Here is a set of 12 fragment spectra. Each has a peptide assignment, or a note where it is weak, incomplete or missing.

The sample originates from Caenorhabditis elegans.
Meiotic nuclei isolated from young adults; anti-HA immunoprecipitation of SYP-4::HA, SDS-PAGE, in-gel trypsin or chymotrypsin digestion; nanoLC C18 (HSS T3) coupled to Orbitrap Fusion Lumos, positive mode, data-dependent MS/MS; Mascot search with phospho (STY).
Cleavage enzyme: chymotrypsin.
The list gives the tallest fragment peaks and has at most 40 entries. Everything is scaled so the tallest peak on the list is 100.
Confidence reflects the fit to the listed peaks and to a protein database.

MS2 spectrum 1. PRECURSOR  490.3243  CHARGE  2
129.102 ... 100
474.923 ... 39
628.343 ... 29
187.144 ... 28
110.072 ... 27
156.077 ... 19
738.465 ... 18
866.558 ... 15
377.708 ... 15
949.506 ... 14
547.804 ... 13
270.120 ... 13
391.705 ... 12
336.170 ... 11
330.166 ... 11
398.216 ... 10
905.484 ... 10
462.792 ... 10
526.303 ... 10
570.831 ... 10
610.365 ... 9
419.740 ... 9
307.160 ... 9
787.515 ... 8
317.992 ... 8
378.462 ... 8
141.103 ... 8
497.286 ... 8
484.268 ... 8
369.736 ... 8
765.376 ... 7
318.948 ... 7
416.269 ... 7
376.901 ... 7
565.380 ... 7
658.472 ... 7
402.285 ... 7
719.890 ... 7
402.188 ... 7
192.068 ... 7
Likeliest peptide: IKKIVKNH
P(correct): 0.99
Fragment ions: 110.072 immonium H, 156.077 y1+, 738.465 y6+, 866.558 y7+, 270.120 y2+, 398.216 y3+, 610.365 y5+, 497.286 y4+, 369.736 y6++

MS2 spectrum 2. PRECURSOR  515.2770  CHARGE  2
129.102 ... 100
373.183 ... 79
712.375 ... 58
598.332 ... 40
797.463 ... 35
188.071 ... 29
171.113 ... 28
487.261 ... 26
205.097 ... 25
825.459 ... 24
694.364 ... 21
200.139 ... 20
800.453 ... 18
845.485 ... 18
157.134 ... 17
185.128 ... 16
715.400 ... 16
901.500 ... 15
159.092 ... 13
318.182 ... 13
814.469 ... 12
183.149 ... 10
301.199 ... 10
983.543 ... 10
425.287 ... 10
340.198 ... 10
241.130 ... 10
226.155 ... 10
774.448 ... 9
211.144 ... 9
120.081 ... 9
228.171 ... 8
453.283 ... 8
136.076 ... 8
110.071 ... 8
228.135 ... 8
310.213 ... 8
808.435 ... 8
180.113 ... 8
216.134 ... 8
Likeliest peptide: TRDPKNLW
P(correct): 0.99
Fragment ions: 373.183 b3+, 712.375 b6+, 598.332 b5+, 797.463 a7+, 205.097 y1+, 825.459 b7+, 694.364 b6-H2O+, 159.092 immonium W, 318.182 y2+, 340.198 internal PKN, 241.130 b2-NH3+, 453.283 internal PKNL, 808.435 b7-NH3+

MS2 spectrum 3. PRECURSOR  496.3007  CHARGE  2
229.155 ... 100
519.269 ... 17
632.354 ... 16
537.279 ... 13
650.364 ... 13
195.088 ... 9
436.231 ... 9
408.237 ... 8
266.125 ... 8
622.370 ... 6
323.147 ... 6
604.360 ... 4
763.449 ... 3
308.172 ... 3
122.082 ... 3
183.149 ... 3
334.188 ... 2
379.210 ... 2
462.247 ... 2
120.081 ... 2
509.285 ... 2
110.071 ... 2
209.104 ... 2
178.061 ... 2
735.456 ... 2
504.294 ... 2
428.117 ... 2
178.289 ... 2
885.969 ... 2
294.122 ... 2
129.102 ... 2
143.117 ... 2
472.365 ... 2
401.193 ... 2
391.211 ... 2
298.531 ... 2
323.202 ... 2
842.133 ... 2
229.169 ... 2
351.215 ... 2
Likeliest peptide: GHAGITIIPL
P(correct): 0.99
Fragment ions: 229.155 y2+, 519.269 b6-H2O+, 632.354 b7-H2O+, 537.279 b6+, 650.364 b7+, 195.088 b2+, 436.231 b5+, 408.237 a5+, 266.125 b3+, 622.370 a7+, 323.147 b4+, 763.449 b8+, 379.210 internal HAGI, 509.285 a6+, 110.071 immonium H, 209.104 internal HA, 735.456 a8+

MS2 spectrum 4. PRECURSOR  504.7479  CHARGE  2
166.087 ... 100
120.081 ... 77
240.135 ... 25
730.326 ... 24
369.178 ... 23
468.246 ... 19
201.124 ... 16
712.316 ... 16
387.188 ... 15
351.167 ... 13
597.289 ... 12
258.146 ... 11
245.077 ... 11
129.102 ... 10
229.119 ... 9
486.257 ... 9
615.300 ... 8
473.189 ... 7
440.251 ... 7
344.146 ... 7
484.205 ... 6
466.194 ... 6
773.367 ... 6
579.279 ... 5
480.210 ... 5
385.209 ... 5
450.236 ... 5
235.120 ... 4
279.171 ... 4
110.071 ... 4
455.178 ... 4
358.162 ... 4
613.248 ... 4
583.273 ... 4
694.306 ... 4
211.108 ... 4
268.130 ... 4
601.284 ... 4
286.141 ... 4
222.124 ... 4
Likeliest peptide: EKEVEDIF
P(correct): 0.99
Fragment ions: 166.087 y1+, 120.081 immonium F, 240.135 b2-H2O+, 730.326 b6+, 369.178 b3-H2O+, 468.246 b4-H2O+, 201.124 internal EV-CO, 712.316 b6-H2O+, 387.188 b3+, 597.289 b5-H2O+, 258.146 b2+, 245.077 internal ED, 229.119 internal EV, 486.257 b4+, 615.300 b5+, 473.189 internal EVED, 344.146 internal VED, 235.120 b4-NH3++, 279.171 y2+, 358.162 internal EVE, 211.108 internal EV-H2O

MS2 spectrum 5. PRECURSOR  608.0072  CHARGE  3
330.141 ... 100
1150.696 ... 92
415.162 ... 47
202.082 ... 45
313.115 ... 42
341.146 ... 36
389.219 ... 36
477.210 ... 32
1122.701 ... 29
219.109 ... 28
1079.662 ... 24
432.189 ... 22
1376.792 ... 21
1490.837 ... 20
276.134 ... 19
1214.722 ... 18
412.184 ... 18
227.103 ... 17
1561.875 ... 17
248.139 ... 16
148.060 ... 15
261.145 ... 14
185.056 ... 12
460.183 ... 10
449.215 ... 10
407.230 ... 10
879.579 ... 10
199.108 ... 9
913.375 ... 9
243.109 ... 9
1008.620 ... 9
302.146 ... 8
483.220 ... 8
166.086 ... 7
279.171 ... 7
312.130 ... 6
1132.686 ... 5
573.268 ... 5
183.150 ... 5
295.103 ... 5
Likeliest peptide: ALRKTPLVEAAPENAIE
P(correct): 0.99
Fragment ions: 1150.696 b11+, 341.146 internal PEN, 1122.701 a11+, 1079.662 b10+, 1376.792 b13+, 1490.837 b14+, 412.184 internal APEN, 1561.875 b15+, 148.060 y1+, 261.145 y2+, 879.579 b8+, 1008.620 b9+, 1132.686 b11-H2O+

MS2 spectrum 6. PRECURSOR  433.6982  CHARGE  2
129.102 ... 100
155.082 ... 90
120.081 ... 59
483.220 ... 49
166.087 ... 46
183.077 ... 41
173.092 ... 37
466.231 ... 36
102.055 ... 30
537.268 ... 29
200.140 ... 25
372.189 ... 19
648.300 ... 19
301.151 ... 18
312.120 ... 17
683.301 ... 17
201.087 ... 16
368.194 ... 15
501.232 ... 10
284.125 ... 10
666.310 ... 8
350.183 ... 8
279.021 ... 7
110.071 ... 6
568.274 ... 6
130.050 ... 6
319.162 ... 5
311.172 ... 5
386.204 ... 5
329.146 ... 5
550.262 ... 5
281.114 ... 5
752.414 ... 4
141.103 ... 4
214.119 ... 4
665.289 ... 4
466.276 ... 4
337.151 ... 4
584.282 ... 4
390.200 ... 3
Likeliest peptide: EAEAKGDF
P(correct): 0.99
Fragment ions: 120.081 immonium F, 166.087 y1+, 183.077 b2-H2O+, 173.092 a2+, 466.231 y4+, 102.055 a1+, 537.268 y5+, 200.140 internal AK, 372.189 internal AKGD, 648.300 y6-H2O+, 301.151 internal KGD, 312.120 b3-H2O+, 683.301 b7-H2O+, 201.087 b2+, 666.310 y6+, 568.274 b6-H2O+, 386.204 internal EAKG, 281.114 y2+

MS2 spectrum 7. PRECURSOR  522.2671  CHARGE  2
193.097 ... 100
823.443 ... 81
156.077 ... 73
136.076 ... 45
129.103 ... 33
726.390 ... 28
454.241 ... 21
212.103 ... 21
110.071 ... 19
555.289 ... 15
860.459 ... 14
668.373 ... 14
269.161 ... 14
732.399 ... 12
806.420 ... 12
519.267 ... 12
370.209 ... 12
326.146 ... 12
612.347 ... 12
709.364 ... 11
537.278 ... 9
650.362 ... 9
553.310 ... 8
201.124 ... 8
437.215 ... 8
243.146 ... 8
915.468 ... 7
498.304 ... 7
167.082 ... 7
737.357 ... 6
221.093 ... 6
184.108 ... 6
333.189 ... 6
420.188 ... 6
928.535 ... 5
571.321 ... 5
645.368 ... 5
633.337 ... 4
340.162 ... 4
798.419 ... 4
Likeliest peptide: GYPNNKTIH
P(correct): 0.99
Fragment ions: 193.097 a2+, 823.443 y7+, 156.077 y1+, 136.076 immonium Y, 726.390 y6+, 454.241 internal PNNK, 212.103 internal PN, 110.071 immonium H, 555.289 internal PNNKT, 668.373 internal PNNKTI, 269.161 y2+, 806.420 y7-NH3+, 370.209 y3+, 326.146 internal PNN, 612.347 y5+, 709.364 y6-NH3+, 243.146 internal NK, 498.304 y4+, 221.093 b2+, 184.108 internal PN-CO

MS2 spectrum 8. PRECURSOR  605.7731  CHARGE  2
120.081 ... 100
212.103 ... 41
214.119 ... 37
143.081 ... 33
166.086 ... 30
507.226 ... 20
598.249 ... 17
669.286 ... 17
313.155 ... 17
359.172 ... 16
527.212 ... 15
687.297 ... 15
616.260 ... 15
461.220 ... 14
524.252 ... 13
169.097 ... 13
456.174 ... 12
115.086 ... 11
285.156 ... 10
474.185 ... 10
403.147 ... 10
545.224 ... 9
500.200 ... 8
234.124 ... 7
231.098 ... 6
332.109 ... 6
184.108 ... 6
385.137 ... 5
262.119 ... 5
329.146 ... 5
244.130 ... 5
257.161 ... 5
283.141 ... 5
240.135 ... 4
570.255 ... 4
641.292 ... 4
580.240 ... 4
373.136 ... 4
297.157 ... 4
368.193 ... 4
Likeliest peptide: AAAATDDAPNFF
P(correct): 0.99
Fragment ions: 120.081 immonium F, 212.103 internal PN, 214.119 b3+, 143.081 b2+, 166.086 y1+, 507.226 y4-NH3+, 598.249 b7-H2O+, 669.286 b8-H2O+, 313.155 y2+, 359.172 internal PNF, 687.297 b8+, 616.260 b7+, 524.252 y4+, 169.097 internal AP, 115.086 a2+, 285.156 b4+, 403.147 internal ATDD, 234.124 internal NF-CO, 332.109 internal TDD, 184.108 internal PN-CO, 262.119 internal NF, 244.130 internal AAT, 257.161 a4+, 283.141 internal APN, 368.193 b5-H2O+

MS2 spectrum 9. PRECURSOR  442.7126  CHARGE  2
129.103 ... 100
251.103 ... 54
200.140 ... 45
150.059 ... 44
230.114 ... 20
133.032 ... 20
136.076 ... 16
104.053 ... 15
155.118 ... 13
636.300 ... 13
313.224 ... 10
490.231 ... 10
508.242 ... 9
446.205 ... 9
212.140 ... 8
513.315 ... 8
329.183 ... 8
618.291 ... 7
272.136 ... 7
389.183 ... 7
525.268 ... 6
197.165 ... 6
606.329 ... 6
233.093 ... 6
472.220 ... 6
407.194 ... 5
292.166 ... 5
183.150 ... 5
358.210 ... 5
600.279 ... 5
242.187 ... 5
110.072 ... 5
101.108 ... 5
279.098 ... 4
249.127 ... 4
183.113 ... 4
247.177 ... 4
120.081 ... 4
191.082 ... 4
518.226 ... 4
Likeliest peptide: DYKTQVM
P(correct): 0.99
Fragment ions: 251.103 a2+, 150.059 y1+, 136.076 immonium Y, 104.053 immonium M, 636.300 b5+, 490.231 b4-H2O+, 508.242 b4+, 329.183 internal TQV, 618.291 b5-H2O+, 389.183 b3-H2O+, 606.329 y5+, 407.194 b3+, 358.210 internal KTQ, 101.108 immonium K, 279.098 b2+, 249.127 y2+

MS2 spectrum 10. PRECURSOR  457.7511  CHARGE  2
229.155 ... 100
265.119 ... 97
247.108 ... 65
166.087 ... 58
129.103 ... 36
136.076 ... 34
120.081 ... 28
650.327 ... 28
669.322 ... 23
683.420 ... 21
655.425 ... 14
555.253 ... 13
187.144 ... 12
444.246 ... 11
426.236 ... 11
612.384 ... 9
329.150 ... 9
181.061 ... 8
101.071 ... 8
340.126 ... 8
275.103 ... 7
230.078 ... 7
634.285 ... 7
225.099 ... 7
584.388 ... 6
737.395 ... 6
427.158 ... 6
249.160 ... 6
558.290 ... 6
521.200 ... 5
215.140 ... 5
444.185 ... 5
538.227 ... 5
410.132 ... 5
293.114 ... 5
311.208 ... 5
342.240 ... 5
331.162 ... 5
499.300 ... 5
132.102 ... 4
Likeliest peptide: QNDSKLPL
P(correct): 0.60
Fragment ions: 229.155 y2+, 669.322 b6-NH3+, 555.253 b5-H2O+, 444.246 internal DSKL, 101.071 a1+, 340.126 b3-H2O+, 225.099 b2-H2O+, 427.158 b4-H2O+, 342.240 y3+, 331.162 internal DSK, 132.102 y1+

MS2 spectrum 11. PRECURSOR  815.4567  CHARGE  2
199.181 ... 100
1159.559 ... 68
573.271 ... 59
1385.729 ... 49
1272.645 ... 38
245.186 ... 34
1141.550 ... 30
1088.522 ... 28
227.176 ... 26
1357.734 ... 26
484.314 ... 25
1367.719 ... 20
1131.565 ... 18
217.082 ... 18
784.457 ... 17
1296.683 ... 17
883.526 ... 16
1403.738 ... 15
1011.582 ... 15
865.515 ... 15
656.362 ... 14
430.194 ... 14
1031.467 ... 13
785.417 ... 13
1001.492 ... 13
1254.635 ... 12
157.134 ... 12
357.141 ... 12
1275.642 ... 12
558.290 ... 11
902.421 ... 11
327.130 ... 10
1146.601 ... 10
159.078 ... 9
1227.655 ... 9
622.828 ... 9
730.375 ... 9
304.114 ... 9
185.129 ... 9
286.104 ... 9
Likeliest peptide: LIKEGDKVGASESALL
P(correct): 0.99
Fragment ions: 199.181 a2+, 1385.729 b14+, 245.186 y2+, 227.176 b2+, 1357.734 a14+, 484.314 b4+, 1367.719 b14-H2O+, 217.082 internal SE, 784.457 b7+, 1296.683 b13-H2O+, 883.526 b8+, 1403.738 y14+, 1011.582 b10+, 865.515 b8-H2O+, 656.362 b6+, 430.194 internal KEGD, 157.134 internal AL-CO, 1275.642 y13+, 1146.601 y12+, 159.078 internal AS, 1227.655 b12+, 304.114 internal SES, 185.129 internal AL, 286.104 internal SES-H2O

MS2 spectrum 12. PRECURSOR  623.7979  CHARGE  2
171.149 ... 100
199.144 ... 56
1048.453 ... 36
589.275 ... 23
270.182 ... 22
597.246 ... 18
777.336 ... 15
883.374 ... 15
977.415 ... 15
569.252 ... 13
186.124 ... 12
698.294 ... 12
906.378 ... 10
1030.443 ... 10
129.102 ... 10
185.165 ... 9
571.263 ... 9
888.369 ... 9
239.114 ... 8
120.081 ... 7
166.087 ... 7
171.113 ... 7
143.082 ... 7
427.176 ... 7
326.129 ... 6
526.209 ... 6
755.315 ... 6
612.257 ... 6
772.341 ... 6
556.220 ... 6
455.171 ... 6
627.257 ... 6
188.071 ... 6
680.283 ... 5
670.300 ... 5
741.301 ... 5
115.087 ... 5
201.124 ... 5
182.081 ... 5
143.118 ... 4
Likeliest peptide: VVAAEGMHTGQF
P(correct): 0.99
Fragment ions: 171.149 a2+, 199.144 b2+, 1048.453 y10+, 589.275 y5+, 270.182 b3+, 777.336 y7+, 977.415 y9+, 906.378 y8+, 1030.443 y10-H2O+, 571.263 y5-H2O+, 888.369 y8-H2O+, 239.114 internal HT, 120.081 immonium F, 166.087 y1+, 171.113 internal VA, 143.082 internal AA, 427.176 internal GMHT, 326.129 internal GMH, 455.171 internal EGMH, 115.087 internal AA-CO, 143.118 internal VA-CO